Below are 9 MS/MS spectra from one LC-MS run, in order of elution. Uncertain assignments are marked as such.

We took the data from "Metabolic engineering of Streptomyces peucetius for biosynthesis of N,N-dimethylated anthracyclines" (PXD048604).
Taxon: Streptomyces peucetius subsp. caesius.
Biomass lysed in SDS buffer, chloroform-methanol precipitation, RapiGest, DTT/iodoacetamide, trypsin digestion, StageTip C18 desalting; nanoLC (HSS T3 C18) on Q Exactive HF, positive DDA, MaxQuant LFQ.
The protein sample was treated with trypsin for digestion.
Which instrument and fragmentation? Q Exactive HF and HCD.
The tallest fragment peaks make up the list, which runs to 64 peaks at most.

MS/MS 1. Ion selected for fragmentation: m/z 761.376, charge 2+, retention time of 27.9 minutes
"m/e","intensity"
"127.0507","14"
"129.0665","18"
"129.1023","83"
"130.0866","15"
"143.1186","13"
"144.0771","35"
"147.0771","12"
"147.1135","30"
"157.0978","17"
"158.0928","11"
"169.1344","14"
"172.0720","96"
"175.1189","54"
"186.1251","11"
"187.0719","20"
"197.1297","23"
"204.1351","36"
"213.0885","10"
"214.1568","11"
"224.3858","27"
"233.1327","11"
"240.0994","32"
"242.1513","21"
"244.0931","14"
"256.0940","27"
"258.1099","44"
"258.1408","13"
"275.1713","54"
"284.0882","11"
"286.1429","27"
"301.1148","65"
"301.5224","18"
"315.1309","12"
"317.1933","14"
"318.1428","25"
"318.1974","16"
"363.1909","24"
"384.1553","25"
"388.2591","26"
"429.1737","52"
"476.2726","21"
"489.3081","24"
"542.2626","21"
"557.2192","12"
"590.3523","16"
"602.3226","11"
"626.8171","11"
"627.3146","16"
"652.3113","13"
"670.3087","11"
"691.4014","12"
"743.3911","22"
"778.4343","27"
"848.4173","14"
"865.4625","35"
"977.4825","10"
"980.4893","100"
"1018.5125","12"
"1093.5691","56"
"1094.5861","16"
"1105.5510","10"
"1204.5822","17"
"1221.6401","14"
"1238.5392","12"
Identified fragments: 147.1135 y1, 204.1351 y2, 275.1713 y3, 388.2591 y4, 489.3081 y5, 590.3523 y6, 691.4014 y7, 778.4343 y8, 865.4625 y9, 980.4893 y10, 1093.5691 y11, 1221.6401 y12, 172.0720 b2, 301.1148 b3, 429.1737 b4, 542.2626 b5, 129.1023 y1-H2O, 130.0866 y1-NH3, 186.1251 y2-H2O, 258.1408 y3-NH3, 602.3226 y12-H2O++, 144.0771 a2, 129.0665 int. AG, 187.0719 int. GE, 214.1568 int. QL-CO, 240.0994 int. EQ-H2O, 242.1513 int. QL, 258.1099 int. EQ, 315.1309 int. GEQ
Sequence: (cam)-GGEQLDSSTTTLAGK
Confidence in the match: medium, 75%

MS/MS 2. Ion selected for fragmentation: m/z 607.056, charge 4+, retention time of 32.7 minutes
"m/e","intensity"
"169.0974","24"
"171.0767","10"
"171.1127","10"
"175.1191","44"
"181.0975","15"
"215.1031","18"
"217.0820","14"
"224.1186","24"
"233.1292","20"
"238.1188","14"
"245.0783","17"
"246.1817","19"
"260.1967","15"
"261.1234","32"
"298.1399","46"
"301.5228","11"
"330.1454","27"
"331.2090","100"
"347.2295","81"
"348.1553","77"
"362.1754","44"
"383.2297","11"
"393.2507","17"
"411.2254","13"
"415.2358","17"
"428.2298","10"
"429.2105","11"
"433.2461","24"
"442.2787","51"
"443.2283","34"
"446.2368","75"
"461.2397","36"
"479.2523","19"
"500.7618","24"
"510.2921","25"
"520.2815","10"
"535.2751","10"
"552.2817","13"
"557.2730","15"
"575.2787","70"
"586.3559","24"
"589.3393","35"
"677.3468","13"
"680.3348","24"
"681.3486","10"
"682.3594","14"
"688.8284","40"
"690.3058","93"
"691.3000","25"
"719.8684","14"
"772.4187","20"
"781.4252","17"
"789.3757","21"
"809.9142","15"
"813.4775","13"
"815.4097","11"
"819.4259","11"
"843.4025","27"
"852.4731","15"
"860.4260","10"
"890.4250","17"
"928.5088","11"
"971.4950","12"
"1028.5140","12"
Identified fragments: 175.1191 y1, 331.2090 y3, 446.2368 y4, 575.2787 y5, 690.3058 y6, 789.3757 y7, 890.4250 y8, 552.2817 b5, 680.3348 b6, 843.4025 b7, 971.4950 b8, 461.2397 b12+++, 719.8684 b13++, 429.2105 y4-NH3, 557.2730 y5-H2O, 682.3594 b12-H2O++, 809.9142 b15-H2O++, 815.4097 a7, 298.1399 int. PAE, 411.2254 int. PAEI
Sequence: LTAHEQYKPAEIGPTVDEN(deam)GVR
Confidence in the match: high, 99%
PTMs: deamidation on N19 | Elemental formula: C105H165N29O37 | Theoretical neutral mass: 2424.1921 Da | Share of listed intensity explained: 41%

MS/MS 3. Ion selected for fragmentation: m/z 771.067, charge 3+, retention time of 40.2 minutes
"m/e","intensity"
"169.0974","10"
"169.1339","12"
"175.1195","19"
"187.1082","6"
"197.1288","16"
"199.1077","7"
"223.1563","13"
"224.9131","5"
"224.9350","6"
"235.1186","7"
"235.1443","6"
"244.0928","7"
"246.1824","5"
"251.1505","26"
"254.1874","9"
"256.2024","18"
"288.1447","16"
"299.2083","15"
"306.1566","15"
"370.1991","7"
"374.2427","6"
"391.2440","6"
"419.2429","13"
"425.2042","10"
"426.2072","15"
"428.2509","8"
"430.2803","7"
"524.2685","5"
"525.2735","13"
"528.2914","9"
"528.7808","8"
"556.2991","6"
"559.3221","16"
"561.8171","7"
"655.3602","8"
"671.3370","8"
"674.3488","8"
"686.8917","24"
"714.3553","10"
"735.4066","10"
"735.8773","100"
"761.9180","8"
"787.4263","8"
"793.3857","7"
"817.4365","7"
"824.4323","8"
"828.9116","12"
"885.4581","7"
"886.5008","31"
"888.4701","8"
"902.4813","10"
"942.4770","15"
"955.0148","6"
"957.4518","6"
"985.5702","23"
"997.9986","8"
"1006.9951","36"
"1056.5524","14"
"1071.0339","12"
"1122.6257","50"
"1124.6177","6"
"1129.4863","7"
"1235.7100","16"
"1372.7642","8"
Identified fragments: 374.2427 y4, 817.4365 y8, 888.4701 y9, 187.1082 b2, 169.0974 b2-H2O, 902.4813 b18-H2O++
Sequence: VSATIAVKDVDDAHATLNDVGAK selected as M+1
Confidence in the match: low, 55%
Also possible: AGWIARADPGGGPVRVGVMSDSR [very low, 15%]
The fragments do not clearly separate these candidates.

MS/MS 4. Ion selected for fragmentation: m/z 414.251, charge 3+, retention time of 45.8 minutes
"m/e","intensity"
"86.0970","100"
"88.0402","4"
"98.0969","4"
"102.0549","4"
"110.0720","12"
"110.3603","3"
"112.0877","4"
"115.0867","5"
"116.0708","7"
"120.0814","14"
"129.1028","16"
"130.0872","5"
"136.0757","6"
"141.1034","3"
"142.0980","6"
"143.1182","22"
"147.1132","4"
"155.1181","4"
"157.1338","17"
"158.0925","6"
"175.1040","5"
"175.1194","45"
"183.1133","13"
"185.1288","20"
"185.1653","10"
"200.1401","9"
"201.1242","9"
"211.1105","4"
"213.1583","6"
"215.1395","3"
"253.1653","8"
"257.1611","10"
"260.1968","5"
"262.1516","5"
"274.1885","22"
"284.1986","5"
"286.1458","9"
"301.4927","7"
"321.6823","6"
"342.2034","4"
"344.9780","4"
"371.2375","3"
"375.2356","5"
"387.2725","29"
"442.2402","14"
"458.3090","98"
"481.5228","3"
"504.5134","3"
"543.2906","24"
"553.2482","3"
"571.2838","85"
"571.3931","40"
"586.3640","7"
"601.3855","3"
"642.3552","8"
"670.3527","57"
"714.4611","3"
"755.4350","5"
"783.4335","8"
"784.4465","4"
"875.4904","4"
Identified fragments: 175.1194 y1, 274.1885 y2, 387.2725 y3, 458.3090 y4, 571.3931 y5, 442.2402 b3, 571.2838 b4, 286.1458 b4++, 670.3527 b5, 783.4335 b6, 158.0925 y1-NH3, 257.1611 y2-NH3, 143.1182 a1, 543.2906 a4, 642.3552 a5, 157.1338 int. LA-CO, 185.1288 int. LA, 185.1653 int. VL-CO, 213.1583 int. VL, 284.1986 int. VLA, 342.2034 int. EVL, 86.0970 immonium L/I, 88.0402 immonium D, 102.0549 immonium E, 112.0877 immonium R-NH3
Sequence: (cam)-IRDEVLALVR
Confidence in the match: low, 55%
Also possible: IRD(cam)EVLALVR [very low, 15%]
The fragments leave the site open.

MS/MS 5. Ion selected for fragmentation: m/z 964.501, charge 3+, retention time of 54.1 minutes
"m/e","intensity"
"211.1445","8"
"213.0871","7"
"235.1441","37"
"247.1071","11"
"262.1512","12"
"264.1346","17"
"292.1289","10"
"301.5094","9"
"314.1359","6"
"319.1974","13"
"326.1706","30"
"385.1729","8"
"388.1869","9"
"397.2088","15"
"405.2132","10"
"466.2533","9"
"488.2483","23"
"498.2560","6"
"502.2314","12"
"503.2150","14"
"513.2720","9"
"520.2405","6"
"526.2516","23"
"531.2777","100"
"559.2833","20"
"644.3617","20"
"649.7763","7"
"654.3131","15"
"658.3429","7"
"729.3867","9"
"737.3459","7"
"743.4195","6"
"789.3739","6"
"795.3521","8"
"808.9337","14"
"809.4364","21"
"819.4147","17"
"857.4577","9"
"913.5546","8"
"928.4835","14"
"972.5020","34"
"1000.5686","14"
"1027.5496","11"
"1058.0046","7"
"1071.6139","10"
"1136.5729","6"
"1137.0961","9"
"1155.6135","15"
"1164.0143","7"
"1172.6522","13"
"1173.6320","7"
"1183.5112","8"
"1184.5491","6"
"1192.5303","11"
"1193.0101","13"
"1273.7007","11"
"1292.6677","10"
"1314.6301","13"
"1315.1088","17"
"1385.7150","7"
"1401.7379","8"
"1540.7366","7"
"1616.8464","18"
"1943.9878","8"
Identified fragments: 262.1512 y2, 488.2483 y4, 559.2833 y5, 658.3429 y6, 729.3867 y7, 857.4577 y8, 928.4835 y9, 1027.5496 y10, 1155.6135 y11, 1292.6677 y12, 1616.8464 y15, 808.9337 y15++, 1943.9878 y18, 972.5020 y18++, 1136.5729 y22++, 292.1289 b2, 405.2132 b3, 520.2405 b4, 388.1869 b3-NH3, 502.2314 b4-H2O, 503.2150 b4-NH3, 264.1346 a2, 314.1359 int. PES, 385.1729 int. APES, 397.2088 int. VAPE, 809.4364 y15++ isotope
Sequence: QYLDVGTGIPTEPNLHQVAQAVAPESR selected as M+1
Confidence in the match: high, 99%
PTMs: none | Elemental formula: C126H200N36O42 | Theoretical neutral mass: 2889.4621 Da | Share of listed intensity explained: 39%

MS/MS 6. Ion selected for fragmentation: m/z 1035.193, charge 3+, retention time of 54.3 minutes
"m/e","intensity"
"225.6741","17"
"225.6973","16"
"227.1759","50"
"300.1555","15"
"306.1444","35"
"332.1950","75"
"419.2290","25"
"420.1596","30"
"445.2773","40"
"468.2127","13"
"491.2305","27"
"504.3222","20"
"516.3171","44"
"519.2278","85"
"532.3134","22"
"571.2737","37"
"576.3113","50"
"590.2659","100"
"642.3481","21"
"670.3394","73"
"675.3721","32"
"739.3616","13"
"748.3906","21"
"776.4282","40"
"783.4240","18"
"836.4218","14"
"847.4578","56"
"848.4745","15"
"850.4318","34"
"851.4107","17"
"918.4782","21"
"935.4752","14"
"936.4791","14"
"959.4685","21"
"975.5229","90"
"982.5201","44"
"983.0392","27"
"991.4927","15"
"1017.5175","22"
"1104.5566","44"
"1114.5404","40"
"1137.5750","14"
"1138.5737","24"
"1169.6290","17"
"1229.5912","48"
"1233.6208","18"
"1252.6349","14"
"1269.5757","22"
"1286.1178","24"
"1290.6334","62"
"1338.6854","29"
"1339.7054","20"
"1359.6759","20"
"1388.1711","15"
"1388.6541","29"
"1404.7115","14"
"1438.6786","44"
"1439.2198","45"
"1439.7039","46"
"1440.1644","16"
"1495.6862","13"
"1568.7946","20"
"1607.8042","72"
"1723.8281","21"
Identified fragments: 576.3113 y6, 675.3721 y7, 776.4282 y8, 847.4578 y9, 975.5229 y11, 1104.5566 y12, 1233.6208 y13, 1290.6334 y14, 1607.8042 y17, 1114.5404 y22++, 1229.5912 y24++, 1286.1178 y25++, 1359.6759 y26++, 1388.1711 y27++, 1438.6786 y28++, 959.4685 y28+++, 227.1759 b2, 532.3134 b5, 748.3906 b13++, 850.4318 b15++, 935.4752 b17++, 739.3616 b13-H2O++, 991.4927 b18-NH3++, 504.3222 a5, 300.1555 int. LGE, 306.1444 int. TGF, 419.2290 int. ITGF
Sequence: LITGFLTEHRPDDGFLGEEGAATVGTSGVR selected as M+1
Confidence in the match: high, 99%
PTMs: none | Elemental formula: C135H212N38O46 | Theoretical neutral mass: 3101.5418 Da | Share of listed intensity explained: 46% | Protein's organism: Streptomyces peucetius

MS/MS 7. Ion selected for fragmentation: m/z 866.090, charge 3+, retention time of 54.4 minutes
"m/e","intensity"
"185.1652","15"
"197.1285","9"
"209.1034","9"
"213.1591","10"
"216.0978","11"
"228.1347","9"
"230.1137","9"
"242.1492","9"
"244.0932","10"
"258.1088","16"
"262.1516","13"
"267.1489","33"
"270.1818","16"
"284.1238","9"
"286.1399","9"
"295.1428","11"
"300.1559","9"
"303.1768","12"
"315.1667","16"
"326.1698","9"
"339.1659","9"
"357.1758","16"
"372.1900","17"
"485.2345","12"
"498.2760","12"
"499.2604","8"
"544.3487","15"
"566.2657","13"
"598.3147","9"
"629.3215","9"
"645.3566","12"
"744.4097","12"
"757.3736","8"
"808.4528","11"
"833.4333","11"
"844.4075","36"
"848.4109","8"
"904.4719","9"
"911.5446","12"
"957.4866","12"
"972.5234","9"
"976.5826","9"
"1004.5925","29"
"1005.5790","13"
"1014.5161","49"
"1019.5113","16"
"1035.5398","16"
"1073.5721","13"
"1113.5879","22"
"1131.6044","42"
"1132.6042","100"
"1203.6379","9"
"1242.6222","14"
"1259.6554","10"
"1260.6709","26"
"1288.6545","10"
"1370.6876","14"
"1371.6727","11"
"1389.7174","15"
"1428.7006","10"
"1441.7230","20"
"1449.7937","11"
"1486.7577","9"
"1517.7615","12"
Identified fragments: 262.1516 y2, 498.2760 y4, 629.3215 y5, 315.1667 y5++, 757.3736 y6, 844.4075 y7, 957.4866 y8, 1014.5161 y9, 1113.5879 y10, 1242.6222 y11, 1370.6876 y12, 1441.7230 y13, 295.1428 b2, 833.4333 y15-NH3++, 267.1489 a2, 270.1818 int. VGI, 286.1399 int. EVG, 339.1659 int. QEV-H2O, 357.1758 int. QEV
Sequence: FFGNMTQSQIAQEVGISQMHVSR selected as M+1
Confidence in the match: high, 98%
PTMs: none | Elemental formula: C111H175N33O35S2 | Theoretical neutral mass: 2594.2370 Da | Share of listed intensity explained: 34% | Protein's organism: Streptomyces peucetius

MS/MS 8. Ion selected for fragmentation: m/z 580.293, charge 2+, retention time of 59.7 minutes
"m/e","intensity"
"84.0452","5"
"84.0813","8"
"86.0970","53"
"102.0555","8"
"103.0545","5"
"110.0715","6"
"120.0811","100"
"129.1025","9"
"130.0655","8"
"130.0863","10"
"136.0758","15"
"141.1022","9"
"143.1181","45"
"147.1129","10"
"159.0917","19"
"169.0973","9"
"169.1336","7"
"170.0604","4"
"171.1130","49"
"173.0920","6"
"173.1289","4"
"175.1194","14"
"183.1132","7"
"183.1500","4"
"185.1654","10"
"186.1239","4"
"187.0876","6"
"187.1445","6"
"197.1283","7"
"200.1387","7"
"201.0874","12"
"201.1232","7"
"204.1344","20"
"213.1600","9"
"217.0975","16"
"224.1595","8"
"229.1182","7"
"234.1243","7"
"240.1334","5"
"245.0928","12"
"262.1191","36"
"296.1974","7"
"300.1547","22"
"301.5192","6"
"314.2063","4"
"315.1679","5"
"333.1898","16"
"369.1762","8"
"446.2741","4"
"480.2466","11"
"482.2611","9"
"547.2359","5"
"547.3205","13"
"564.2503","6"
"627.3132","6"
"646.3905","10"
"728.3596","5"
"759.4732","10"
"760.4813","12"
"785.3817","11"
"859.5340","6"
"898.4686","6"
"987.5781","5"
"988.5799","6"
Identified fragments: 147.1129 y1, 480.2466 y3, 627.3132 y4, 728.3596 y5, 785.3817 y6, 898.4686 y7, 262.1191 b2, 129.1025 y1-H2O, 130.0863 y1-NH3, 315.1679 y2-H2O, 245.0928 b2-NH3, 234.1243 a2, 84.0813 immonium K-NH3, 86.0970 immonium L/I, 120.0811 immonium F
Sequence: FNLGTFFE(cam)K
Confidence in the match: low, 55%
Also possible: FNLGTFFEK(cam) [very low, 15%]
The fragments leave the site open.

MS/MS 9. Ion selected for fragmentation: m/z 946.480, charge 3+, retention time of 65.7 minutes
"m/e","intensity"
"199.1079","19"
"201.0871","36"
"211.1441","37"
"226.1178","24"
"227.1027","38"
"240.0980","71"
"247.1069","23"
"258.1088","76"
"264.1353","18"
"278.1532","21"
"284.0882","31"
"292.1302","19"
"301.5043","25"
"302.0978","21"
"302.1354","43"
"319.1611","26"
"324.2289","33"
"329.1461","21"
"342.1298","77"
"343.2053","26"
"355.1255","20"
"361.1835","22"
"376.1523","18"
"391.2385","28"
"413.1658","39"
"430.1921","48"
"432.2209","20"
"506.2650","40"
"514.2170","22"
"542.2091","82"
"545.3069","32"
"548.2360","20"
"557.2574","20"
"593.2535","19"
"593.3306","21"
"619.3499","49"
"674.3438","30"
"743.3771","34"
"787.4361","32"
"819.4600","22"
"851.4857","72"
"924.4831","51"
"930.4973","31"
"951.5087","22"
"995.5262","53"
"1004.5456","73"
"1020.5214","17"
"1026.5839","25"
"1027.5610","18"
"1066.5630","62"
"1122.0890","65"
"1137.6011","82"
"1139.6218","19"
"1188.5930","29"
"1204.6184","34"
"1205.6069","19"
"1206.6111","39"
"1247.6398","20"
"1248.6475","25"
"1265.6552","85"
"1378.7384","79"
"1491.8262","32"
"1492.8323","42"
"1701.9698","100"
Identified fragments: 361.1835 y3, 432.2209 y4, 545.3069 y5, 674.3438 y6, 787.4361 y7, 924.4831 y8, 995.5262 y9, 1066.5630 y10, 1137.6011 y11, 1265.6552 y12, 1378.7384 y13, 1491.8262 y14, 1701.9698 y16, 851.4857 y16++, 951.5087 y18++, 1122.0890 y21++, 302.1354 b3, 430.1921 b4, 593.2535 b5, 1247.6398 y12-H2O, 1248.6475 y12-NH3, 413.1658 b4-NH3, 199.1079 int. PE-CO, 201.0871 int. AE, 211.1441 int. PL, 227.1027 int. PE, 240.0980 int. EQ-H2O, 258.1088 int. EQ, 264.1353 int. QY-CO, 292.1302 int. QY, 324.2289 int. PLL, 329.1461 int. AEQ, 342.1298 int. PED, 542.2091 int. PEDAE, 1492.8323 y14 isotope
Sequence: TAEQYPEDAEPLLLQAAAHLELAGER selected as M+2
Confidence in the match: high, 99%
PTMs: none | Elemental formula: C124H195N33O43 | Theoretical neutral mass: 2834.4087 Da | Share of listed intensity explained: 67% | Protein's organism: Streptomyces peucetius